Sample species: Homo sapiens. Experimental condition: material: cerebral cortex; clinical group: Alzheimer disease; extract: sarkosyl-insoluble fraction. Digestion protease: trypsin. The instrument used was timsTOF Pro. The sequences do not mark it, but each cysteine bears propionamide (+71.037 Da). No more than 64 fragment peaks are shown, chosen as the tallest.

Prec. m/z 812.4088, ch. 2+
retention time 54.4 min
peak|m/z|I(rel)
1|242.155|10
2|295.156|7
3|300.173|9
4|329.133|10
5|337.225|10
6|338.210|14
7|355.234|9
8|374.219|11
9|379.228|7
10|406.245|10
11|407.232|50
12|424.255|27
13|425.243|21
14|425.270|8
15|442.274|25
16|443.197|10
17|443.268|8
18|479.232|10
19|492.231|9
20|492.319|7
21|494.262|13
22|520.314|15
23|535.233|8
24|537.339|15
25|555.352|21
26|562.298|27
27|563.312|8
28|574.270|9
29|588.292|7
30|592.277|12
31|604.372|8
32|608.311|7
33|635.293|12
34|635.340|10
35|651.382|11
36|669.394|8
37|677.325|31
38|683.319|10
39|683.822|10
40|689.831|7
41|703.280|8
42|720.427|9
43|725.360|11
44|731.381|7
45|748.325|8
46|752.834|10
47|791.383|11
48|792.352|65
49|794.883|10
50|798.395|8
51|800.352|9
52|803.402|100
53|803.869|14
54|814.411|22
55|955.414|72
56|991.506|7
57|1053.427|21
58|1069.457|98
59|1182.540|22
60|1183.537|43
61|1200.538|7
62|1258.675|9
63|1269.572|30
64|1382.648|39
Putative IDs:
  QILSLNYDDSTAAGR, probability 99%
Mass error: +8.0 ppm | Bond coverage: 9 of 14 | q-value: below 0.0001 | Source protein: WASH complex subunit 5 (WASHC5, Q12768) | Residues: 482-496 | Neutral mass: 1622.803 Da | Residues whose order the peaks leave open: Q1-I2, S10-T11, A12-R15
Fragment ions:
  337.225 b3-H2O
  338.210 b3-NH3
  355.234 b3
  374.219 y4
  424.255 b4-H2O
  425.243 b4-NH3
  442.274 b4
  535.233 y10 2+
  537.339 b5-H2O
  555.352 b5
  562.298 y6
  635.293 y12 2+
  651.382 b6-H2O
  669.394 b6
  677.325 y7
  683.319 y13-NH3 2+
  683.822 y13-NH3 2+ M+1
  792.352 y8
  803.402 precursor-H2O 2+
  955.414 y9
  1069.457 y10
  1182.540 y11
  1269.572 y12
  1382.648 y13